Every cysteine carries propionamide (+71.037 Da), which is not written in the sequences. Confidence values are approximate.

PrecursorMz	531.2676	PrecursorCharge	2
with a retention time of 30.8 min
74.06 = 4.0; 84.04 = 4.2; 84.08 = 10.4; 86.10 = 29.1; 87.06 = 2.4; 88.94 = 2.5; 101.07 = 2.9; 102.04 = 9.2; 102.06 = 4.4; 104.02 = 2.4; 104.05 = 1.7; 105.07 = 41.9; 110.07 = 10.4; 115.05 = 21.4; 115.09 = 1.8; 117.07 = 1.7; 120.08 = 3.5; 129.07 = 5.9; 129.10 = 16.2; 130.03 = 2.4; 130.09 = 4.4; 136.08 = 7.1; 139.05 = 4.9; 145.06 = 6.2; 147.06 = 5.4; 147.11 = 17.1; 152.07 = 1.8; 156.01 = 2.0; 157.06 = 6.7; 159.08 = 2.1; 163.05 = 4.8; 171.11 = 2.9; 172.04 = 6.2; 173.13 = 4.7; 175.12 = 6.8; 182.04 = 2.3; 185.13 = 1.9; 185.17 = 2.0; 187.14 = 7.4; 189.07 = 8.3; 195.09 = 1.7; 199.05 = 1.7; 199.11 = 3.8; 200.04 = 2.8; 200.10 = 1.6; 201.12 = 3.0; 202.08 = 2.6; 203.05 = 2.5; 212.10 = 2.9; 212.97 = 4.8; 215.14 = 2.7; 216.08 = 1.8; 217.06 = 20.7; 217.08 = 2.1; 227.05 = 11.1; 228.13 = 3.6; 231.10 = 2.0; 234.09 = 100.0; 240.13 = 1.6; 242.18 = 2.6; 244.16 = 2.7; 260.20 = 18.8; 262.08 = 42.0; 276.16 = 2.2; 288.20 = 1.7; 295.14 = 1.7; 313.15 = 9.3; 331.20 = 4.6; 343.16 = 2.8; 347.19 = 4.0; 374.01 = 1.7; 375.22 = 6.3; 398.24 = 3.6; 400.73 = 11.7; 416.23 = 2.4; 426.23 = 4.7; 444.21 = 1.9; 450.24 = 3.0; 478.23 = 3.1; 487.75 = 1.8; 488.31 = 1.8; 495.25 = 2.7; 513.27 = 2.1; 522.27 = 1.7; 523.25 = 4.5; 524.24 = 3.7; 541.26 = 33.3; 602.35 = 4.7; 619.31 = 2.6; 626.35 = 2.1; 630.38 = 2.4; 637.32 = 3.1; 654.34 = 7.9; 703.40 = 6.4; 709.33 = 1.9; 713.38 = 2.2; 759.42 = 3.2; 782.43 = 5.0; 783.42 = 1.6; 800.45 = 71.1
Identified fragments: 147.11 y(1) +K, 260.20 y(2) +I, 375.22 y(3) +D, 488.31 y(4) +L, 602.35 y(5) +N, 703.40 y(6) +T, 800.45 y(7) +P, 400.73 y(7)^2, 487.75 y(8)^2 +C, 262.08 b(2) +SC, 129.10 y(1)-H2O, 130.09 y(1)-NH3, 242.18 y(2)-H2O, 782.43 y(7)-H2O, 783.42 y(7)-NH3, 234.09 a(2), 171.11 internal PT-CO, 199.11 internal PT, 228.13 internal NL, 295.14 internal PTN-H2O, 313.15 internal PTN, 343.16 internal NLD, 426.23 internal PTNL, 444.21 internal TNLD, 541.26 internal PTNLD, 654.34 internal PTNLDI, 74.06 imm. T, 84.08 imm. K-NH3, 86.10 imm. L/I, 87.06 imm. N
Leading candidate: SCPTNLDIK
Confidence: 99%
Alternative assignments: none
Elemental formula: C44H76N12O16S | Calculated mass: 1060.5223 Da | Intensity explained: 57% | Backbone bonds with an ion: 8 of 8 | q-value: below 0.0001 | Organism: Bos taurus | Measured neutral mass: 1060.521 Da
Probable second peptide in the scan: SGGTEGLLAEK (2+), giving 145.06 b(2), 202.08 b(3), 276.16 y(2), 347.19 y(3), 630.38 y(6), 759.42 y(7)

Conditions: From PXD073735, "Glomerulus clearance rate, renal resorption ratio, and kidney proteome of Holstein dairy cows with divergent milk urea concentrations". Sample from Bos taurus. Conditions of this sample: strain: German Holstein; material: kidney cortex and medulla; medium: total mixed ration, 15% crude protein. For digestion, trypsin was used. The instrument used was Q Exactive HF.